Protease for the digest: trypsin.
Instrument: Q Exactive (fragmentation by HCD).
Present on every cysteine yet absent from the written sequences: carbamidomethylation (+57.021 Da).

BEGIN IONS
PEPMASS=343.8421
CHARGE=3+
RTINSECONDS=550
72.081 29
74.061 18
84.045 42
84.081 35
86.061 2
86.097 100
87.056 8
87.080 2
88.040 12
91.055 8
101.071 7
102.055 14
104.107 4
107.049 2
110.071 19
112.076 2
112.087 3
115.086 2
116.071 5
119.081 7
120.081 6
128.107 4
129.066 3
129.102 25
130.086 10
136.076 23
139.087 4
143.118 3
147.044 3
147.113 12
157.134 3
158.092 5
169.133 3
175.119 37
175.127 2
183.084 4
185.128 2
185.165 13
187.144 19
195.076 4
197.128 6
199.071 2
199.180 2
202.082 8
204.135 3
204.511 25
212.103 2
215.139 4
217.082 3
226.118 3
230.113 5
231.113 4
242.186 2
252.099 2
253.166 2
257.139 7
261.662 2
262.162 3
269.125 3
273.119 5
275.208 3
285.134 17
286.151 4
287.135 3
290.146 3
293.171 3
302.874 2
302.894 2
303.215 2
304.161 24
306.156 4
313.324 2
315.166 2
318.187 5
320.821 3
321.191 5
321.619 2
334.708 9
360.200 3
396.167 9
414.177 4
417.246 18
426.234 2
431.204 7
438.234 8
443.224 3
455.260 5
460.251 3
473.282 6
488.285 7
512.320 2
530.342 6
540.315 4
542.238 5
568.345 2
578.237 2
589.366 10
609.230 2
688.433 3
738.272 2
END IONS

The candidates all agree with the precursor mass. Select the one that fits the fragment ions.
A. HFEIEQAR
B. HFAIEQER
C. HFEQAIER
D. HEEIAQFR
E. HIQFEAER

Answer: C

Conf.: high
Peak labels: {"E-18 immonium": 84.05, "L/I immonium": 86.10, "Q immonium": 101.07, "E immonium": 102.06, "H immonium": 110.07, "R-17 immonium": 112.09, "F immonium": 120.08, "y1-17": 158.09, "y1": 175.12, "a2": 257.14, "b2": 285.13, "y2-18": 286.15, "y2-17": 287.14, "y2": 304.16, "b3-18": 396.17, "b3": 414.18, "y3": 417.25, "y4": 488.29, "b4": 542.24}